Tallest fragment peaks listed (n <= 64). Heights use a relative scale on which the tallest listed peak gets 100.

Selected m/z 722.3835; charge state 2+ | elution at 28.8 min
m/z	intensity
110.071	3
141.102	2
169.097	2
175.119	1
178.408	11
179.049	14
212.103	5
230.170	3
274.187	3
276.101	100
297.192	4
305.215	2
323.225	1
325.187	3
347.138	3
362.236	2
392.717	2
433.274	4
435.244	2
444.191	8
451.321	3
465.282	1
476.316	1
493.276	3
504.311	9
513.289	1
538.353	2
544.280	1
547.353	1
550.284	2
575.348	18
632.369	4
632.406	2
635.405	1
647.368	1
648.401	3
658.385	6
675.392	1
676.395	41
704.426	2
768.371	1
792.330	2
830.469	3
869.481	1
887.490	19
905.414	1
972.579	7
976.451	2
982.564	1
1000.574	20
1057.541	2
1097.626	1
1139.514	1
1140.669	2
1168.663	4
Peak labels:
276.101,y2+
676.395,b5+
1000.574,b9+
887.490,b8+
575.348,b4+
179.049,y1+
504.311,b3+
444.191,y4+
972.579,a9+
658.385,b5-H2O+
212.103,PGG internal
433.274,b2+
1168.663,b11+
648.401,a5+
325.187,PGGL internal
347.138,y3+
493.276,PGGLPA internal
830.469,b7+
141.102,PA-CO internal
169.097,PA internal
362.236,b1+
1140.669,a11+
305.215,whole tag
547.353,a4+
869.481,b8-H2O+
768.371,y8+
982.564,b9-H2O+
1097.626,b10+
476.316,a3+
Best candidate: (tmtpro)-GAAATPGGLPAPC(cam) 99%
Chemical formula: C56[13C]7H103N15[15N]2O19S | Theoretical neutral mass: 1442.7512 Da | Mass error: +0.8 ppm | Protein's organism: Homo sapiens | Cleavage: one end was not made by the enzyme | Order taken from the database: P6-G7

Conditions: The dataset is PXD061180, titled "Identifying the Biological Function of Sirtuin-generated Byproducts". The sample was sourced from Homo sapiens. Digested with trypsin. Instrument: Orbitrap Fusion Lumos, HCD.